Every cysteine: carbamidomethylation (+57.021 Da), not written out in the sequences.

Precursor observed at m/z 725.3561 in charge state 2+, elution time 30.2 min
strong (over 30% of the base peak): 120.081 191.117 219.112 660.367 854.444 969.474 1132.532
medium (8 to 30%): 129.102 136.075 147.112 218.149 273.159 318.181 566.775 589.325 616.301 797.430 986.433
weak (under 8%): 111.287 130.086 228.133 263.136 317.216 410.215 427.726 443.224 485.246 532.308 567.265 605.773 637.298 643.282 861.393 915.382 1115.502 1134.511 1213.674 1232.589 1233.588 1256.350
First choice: FAVYDGHAGSQVAK
Match confidence: 99%
Mods: none | Molecular formula: C65H96N18O20 | Matched intensity: 88% | Protein: Protein phosphatase 1A (PPM1A, P35813) | Position in protein: 56-69 | Species: Homo sapiens | Stretches of unproven order: F1-A2, S10-Q11
Labelled peaks: Imm-F at 120.081, y1-H2O at 129.102, y1-NH3 at 130.086, Imm-Y at 136.075, y1 at 147.112, a2 at 191.117, y2 at 218.149, b2 at 219.112, internal QV at 228.133, internal VY at 263.136, y3 at 317.216, b3 at 318.181, y9²⁺ at 427.726, y10²⁺ at 485.246, y5 at 532.308, y11²⁺ at 566.775, b11²⁺ at 567.265, y6 at 589.325, y12²⁺ at 616.301, y7 at 660.367, y8 at 797.430, y9 at 854.444, b8 at 861.393, y10 at 969.474, b11-H2O at 1115.502, y11 at 1132.532, b12 at 1232.589, b12 iso1 at 1233.588

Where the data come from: The sample was prepared from Homo sapiens. The technique used to fragment the peptides was HCD.